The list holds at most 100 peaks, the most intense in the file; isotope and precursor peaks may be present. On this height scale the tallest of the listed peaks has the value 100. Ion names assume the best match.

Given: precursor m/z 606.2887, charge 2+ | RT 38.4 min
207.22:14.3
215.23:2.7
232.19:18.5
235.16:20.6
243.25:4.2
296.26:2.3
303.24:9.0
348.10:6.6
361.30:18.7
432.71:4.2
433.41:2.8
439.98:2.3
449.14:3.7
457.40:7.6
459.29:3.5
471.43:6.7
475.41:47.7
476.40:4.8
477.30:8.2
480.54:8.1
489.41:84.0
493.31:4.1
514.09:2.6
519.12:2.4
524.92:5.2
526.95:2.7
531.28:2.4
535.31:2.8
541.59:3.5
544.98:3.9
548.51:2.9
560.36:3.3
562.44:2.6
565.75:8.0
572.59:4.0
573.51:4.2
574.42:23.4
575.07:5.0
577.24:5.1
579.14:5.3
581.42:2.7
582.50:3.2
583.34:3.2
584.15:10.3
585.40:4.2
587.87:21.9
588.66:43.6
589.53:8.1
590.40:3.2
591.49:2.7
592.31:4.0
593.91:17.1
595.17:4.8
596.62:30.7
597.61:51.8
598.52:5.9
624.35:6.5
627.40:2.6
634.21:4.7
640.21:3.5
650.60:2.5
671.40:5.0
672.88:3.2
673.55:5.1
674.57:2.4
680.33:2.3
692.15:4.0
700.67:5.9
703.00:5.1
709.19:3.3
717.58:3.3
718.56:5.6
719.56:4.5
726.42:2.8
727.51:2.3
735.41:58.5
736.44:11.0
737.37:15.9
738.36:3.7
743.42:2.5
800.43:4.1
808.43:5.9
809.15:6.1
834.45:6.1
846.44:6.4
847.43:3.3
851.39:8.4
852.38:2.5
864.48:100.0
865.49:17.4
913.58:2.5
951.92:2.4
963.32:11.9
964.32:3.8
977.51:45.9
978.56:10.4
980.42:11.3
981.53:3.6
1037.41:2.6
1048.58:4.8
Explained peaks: y2 = 232.19, y3 = 361.30, y4 = 475.41, y6 = 735.41, y7 = 864.48, y8 = 977.51, y8^2 = 489.41, y9 = 1048.58, b2 = 235.16, b4 = 477.30, b5 = 624.35, b6 = 737.37, b7 = 851.39, b8 = 980.42, b9 = 1037.41, y7-18 = 846.44, b4-18 = 459.29, b7-17 = 834.45, a2 = 207.22, prec-18^2 = 597.61, y4 13C = 476.40, y6 13C = 736.44, b6 13C = 738.36, b7 13C = 852.38, y7 13C = 865.49, y8 13C = 978.56, b8 13C = 981.53
Suggested sequence: YAIEM(+15.99)LNEGR 99%
Mods: oxidation on M5; Precursor error: -2.0 ppm; Cleavages seen: 9 of 9; Source protein: Short/branched chain specific acyl-CoA dehydrogenase, mitochondrial (A0A8W8ING9); Protein's organism: Magallana gigas; Observed mass: 1210.563 Da

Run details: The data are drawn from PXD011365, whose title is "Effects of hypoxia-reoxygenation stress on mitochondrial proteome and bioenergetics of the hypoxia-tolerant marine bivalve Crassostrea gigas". The sample analysed here came from Magallana gigas. Experimental condition: material: gill mitochondria. Digest: trypsin. Fragmented by CID. Fragment tolerance: 0.5 m/z.